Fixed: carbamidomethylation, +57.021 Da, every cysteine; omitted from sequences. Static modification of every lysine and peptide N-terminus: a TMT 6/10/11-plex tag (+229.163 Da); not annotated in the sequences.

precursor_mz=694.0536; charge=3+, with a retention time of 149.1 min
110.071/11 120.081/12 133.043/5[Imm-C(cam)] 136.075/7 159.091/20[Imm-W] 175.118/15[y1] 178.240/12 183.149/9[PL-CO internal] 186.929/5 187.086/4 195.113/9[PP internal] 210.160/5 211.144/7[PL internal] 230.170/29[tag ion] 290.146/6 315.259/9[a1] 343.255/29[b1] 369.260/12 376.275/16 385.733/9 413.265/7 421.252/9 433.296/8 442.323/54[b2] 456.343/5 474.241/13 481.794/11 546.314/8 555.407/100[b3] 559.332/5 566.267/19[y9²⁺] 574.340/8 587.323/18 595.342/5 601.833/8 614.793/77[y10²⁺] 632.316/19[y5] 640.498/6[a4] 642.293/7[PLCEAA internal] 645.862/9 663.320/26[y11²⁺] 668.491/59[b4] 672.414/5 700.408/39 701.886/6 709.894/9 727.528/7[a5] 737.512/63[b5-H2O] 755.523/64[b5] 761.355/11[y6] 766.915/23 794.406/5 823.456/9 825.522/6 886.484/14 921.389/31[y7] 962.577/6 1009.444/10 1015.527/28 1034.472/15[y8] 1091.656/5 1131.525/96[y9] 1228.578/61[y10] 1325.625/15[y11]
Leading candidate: IVLISPPPLCEAAWER (confident)
Molecular formula: C93[13C]4H155N22[15N]O25S
Monoisotopic mass: 2079.1390 Da
Mass error: -0.0 ppm
Share of listed intensity explained: 69%
Bond coverage: 12 of 15
Protein: Isoamyl acetate-hydrolyzing esterase 1 homolog (IAH1, A0ABI7VQU5)
Protein positions: 233-248
Protein's organism: Felis catus
Neutral mass: 2079.139 Da

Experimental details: The sample under study is from Felis catus. Sample details: material: kidney medulla. Protein cleavage by trypsin. Data were collected on Orbitrap Fusion Lumos.